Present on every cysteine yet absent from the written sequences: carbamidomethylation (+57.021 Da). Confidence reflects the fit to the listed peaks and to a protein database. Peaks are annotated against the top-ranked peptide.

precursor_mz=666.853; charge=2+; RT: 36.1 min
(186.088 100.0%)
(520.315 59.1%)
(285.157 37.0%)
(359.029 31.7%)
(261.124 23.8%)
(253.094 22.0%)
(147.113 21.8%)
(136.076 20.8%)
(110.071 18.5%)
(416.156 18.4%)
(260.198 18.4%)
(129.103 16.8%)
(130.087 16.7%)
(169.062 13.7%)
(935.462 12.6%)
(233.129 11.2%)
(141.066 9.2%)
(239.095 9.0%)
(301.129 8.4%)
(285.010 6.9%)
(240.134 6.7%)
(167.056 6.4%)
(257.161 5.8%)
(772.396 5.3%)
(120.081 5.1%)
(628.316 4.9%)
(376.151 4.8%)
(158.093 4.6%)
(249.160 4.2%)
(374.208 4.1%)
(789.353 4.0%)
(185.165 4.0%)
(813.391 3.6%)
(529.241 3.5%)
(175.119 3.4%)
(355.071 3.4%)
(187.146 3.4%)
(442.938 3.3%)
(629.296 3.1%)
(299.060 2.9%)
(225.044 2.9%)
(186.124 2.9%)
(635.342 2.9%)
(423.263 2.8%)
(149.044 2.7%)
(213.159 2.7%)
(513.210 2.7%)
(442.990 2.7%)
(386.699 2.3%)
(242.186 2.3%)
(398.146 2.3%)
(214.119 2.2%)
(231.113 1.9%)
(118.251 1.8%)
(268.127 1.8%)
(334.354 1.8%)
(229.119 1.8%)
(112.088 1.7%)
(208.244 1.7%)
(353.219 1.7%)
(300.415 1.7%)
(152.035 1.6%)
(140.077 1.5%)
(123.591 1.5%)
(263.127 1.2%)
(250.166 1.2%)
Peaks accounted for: b2 (186.088), y4 (520.315), b3 (285.157), int PY (261.124), int HD (253.094), y1 (147.113), Y immonium (136.076), H immonium (110.071), int YHD (416.156), y2 (260.198), y1-H2O (129.103), y1-NH3 (130.087), b2-NH3 (169.062), y7 (935.462), int PY-CO (233.129), int YH (301.129), a3 (257.161), y6 (772.396), int DPY (376.151), a2 (158.093), int PYI (374.208), int VI-CO (185.165), b7 (813.391), int IYHD (529.241), int NV-CO (186.124), y5 (635.342), y3 (423.263), int VI (213.159), int YHDP (513.210), y6²⁺ (386.699), y2-H2O (242.186), int NV (214.119), b3-NH3 (268.127)
Sequences that fit: {"ANVIYHDPYIK": 0.99}
PTMs: none; Backbone bonds with an ion: 9 of 10; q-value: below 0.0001; Observed mass: 1331.691 Da; Order taken from the database: A1-N2

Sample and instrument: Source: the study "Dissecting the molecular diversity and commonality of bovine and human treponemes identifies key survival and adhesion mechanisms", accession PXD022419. The sample: material: cell pellet. Proteins were cut into peptides with trypsin. Acquisition instrument: Q Exactive.